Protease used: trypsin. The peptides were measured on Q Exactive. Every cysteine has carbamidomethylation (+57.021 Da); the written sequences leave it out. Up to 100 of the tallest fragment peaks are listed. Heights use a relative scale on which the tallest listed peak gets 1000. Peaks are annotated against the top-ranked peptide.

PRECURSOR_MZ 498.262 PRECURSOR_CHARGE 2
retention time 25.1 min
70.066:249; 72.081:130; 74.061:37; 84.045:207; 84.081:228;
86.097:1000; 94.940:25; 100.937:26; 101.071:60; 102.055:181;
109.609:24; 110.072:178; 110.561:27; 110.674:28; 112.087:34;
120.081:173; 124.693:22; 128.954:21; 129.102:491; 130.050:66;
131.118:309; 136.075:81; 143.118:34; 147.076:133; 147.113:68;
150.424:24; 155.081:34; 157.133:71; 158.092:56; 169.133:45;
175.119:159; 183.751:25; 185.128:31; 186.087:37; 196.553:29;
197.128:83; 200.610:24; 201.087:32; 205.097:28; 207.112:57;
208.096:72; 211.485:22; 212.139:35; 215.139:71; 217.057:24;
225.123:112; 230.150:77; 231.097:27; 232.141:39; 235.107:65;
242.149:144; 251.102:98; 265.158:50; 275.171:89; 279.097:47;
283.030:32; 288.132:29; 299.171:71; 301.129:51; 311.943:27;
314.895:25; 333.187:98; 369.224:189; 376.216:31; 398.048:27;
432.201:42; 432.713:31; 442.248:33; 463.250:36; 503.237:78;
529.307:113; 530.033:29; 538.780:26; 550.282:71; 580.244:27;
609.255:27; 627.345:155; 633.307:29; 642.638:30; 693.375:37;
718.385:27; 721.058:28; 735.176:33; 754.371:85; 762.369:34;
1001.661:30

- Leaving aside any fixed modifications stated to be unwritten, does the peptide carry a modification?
  No modifications to list.

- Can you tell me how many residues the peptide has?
  9 residues in total.

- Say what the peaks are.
  y1 +Q (147.076), y2 +K (275.171), y3 +T (376.216), y4 +S (463.250), y5 +S (550.282), y7 +GF (754.371), b2 +LQ (242.149), b3 +G (299.171), y1-NH3 (130.050), y8-H2O^2 (432.713), b2-NH3 (225.123), imm T (74.061), imm Q-NH3 (84.045), imm K-NH3 (84.081), imm L/I (86.097), imm Q (101.071), imm F (120.081)

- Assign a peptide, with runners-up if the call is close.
  * LQGFSSTKQ - 99%

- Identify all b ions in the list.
  b2 and b3.

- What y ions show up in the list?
  y1, y2, y3, y4, y5 and y7.

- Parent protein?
  Argininosuccinate synthase (ASS1, A0A671YR20), residues 413 to 421.

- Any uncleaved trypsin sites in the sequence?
  The enzyme failed to cut after K8, giving a count of 1.